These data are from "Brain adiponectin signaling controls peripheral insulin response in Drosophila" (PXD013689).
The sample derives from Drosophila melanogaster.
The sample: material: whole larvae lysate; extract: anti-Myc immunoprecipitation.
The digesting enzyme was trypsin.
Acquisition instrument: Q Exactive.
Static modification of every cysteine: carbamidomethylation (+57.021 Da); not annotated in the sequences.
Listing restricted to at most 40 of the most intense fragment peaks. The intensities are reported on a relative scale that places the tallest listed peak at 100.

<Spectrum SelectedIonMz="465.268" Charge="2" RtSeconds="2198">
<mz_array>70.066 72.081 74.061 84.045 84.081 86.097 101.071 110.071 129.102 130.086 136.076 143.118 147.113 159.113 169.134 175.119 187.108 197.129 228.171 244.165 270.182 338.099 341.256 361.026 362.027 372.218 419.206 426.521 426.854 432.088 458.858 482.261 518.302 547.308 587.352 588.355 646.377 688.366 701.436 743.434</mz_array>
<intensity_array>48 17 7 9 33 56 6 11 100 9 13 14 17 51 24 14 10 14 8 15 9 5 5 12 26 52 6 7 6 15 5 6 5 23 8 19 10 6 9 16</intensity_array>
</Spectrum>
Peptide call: SVPVTTTPK - 99%
Formula: C41H72N10O14 | Intensity explained: 56% | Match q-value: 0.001 | Protein match: Protein lethal(3)malignant blood neoplasm 1 (l(3)mbn, P52302) | Measured neutral mass: 928.521 Da | Stretches of unproven order: S1-V2
Peaks accounted for:
y1-H2O 129.102
y7 2+ 372.218
a2 159.113
imm(P) 70.066
imm(K-NH3) 84.081
y5 547.308
y1 147.113
imm(V) 72.081
y7 743.434
y2 244.165
y6 646.377
b2 187.108
y1-NH3 130.086
imm(T) 74.061